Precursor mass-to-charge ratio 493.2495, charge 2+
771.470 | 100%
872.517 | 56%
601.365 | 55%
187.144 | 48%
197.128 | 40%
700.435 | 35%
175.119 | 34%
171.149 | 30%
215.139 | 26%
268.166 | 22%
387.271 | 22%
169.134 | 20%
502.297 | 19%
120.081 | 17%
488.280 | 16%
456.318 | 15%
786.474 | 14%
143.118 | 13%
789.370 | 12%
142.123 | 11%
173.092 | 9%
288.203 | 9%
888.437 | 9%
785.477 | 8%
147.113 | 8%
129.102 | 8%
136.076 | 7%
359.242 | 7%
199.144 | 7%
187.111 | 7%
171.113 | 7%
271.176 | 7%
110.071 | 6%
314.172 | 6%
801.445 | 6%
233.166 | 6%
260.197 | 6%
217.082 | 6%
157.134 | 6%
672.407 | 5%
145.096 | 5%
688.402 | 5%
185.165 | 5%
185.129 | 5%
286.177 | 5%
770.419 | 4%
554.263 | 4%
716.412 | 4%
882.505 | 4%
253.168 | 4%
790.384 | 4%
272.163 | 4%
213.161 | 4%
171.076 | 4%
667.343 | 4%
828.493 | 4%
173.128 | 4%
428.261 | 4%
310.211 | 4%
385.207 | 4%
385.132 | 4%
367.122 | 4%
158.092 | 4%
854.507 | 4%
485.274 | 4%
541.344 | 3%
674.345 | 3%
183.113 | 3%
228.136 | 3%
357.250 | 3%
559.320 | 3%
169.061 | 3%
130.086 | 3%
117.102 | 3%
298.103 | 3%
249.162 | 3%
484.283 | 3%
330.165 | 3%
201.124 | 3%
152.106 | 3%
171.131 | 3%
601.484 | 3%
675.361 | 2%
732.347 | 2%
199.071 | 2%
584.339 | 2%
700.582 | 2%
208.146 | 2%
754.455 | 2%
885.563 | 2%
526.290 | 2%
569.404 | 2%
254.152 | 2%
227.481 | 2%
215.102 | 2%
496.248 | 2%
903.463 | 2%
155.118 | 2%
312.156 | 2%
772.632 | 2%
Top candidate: (-17.03)-QGESLEALR [0.99]
Elemental formula: C41H68N12O16
Monoisotopic mass: 984.4876 Da
Taxon: Bos taurus
Neutral mass: 984.484 Da
Ions assigned: y1-NH3 at 158.09 | b2 at 169.06 | y1 at 175.12 | y2-NH3 at 271.18 | y2 at 288.20 | b3 at 298.10 | y3 at 359.24 | b4-H2O at 367.12 | b4 at 385.13 | y4 at 488.28 | y5-NH3 at 584.34 | y5 at 601.37 | y6 at 688.40

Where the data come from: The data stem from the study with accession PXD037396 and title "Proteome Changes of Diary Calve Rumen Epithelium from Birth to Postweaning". Species sampled: Bos taurus. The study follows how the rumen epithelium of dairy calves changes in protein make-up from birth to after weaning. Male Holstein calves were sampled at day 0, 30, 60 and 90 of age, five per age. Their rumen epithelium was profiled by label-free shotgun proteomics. Digestion: trypsin. Instrument: Q Exactive HF (fragmentation by HCD).